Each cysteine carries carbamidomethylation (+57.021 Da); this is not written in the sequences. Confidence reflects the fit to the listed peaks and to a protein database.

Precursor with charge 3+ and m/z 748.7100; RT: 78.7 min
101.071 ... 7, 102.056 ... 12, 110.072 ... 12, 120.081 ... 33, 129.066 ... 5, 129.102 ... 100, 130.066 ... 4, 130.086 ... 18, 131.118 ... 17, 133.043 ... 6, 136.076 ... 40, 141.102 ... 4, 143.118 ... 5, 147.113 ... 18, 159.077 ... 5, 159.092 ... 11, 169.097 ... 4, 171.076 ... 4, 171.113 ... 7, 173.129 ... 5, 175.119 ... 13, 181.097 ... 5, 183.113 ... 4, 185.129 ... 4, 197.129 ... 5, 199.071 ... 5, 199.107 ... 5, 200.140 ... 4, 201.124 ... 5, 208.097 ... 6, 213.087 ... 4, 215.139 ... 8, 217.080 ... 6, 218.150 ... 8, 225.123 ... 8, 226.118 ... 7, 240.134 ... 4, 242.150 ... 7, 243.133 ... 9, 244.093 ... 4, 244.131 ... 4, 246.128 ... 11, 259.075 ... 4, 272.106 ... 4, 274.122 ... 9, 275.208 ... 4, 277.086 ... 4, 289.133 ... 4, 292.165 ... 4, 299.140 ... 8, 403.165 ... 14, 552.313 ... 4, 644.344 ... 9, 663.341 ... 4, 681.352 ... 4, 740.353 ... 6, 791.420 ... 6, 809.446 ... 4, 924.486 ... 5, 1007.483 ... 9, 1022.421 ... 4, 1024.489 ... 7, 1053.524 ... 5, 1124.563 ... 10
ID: KCLELFSELAEDKENYKK (0.99)
PTMs: only the fixed ones
Intensity explained: 53%
Backbone bonds with an ion: 12 of 17
Taxon: Homo sapiens
Observed mass: 2243.108 Da
Fragment assignments:
101.071 ... 7 [?], 102.056 ... 12 [E immonium], 110.072 ... 12 [?], 120.081 ... 33 [F immonium], 129.066 ... 5 [?], 129.102 ... 100 [y1-H2O], 130.066 ... 4 [?], 130.086 ... 18 [y1-NH3], 131.118 ... 17 [?], 133.043 ... 6 [C(cam) immonium], 136.076 ... 40 [Y immonium], 141.102 ... 4 [?], 143.118 ... 5 [?], 147.113 ... 18 [y1], 159.077 ... 5 [?], 159.092 ... 11 [?], 169.097 ... 4 [?], 171.076 ... 4 [?], 171.113 ... 7 [?], 173.129 ... 5 [?], 175.119 ... 13 [?], 181.097 ... 5 [?], 183.113 ... 4 [?], 185.129 ... 4 [?], 197.129 ... 5 [?], 199.071 ... 5 [?], 199.107 ... 5 [?], 200.140 ... 4 [?], 201.124 ... 5 [?], 208.097 ... 6 [?], 213.087 ... 4 [?], 215.139 ... 8 [?], 217.080 ... 6 [?], 218.150 ... 8 [?], 225.123 ... 8 [?], 226.118 ... 7 [?], 240.134 ... 4 [?], 242.150 ... 7 [?], 243.133 ... 9 [?], 244.093 ... 4 [?], 244.131 ... 4 [?], 246.128 ... 11 [?], 259.075 ... 4 [?], 272.106 ... 4 [b2-NH3], 274.122 ... 9 [?], 275.208 ... 4 [y2], 277.086 ... 4 [?], 289.133 ... 4 [b2], 292.165 ... 4 [?], 299.140 ... 8 [?], 403.165 ... 14 [int. CLE], 552.313 ... 4 [y4], 644.344 ... 9 [b5], 663.341 ... 4 [y5-H2O], 681.352 ... 4 [y5], 740.353 ... 6 [?], 791.420 ... 6 [b6], 809.446 ... 4 [y6], 924.486 ... 5 [y7], 1007.483 ... 9 [b8], 1022.421 ... 4 [?], 1024.489 ... 7 [?], 1053.524 ... 5 [y8], 1124.563 ... 10 [y9]

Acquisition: Organism: Homo sapiens. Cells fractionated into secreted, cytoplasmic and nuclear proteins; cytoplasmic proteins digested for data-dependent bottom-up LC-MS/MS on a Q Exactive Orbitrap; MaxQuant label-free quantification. The sample: strain: HUVEC (primary human umbilical vein endothelial cells); material: endothelial cells; extract: cytoplasmic protein fraction; treatment: untreated control; method: Q Exactive, data-dependent acquisition, label-free. Cleavage enzyme: trypsin. Frag. method: HCD.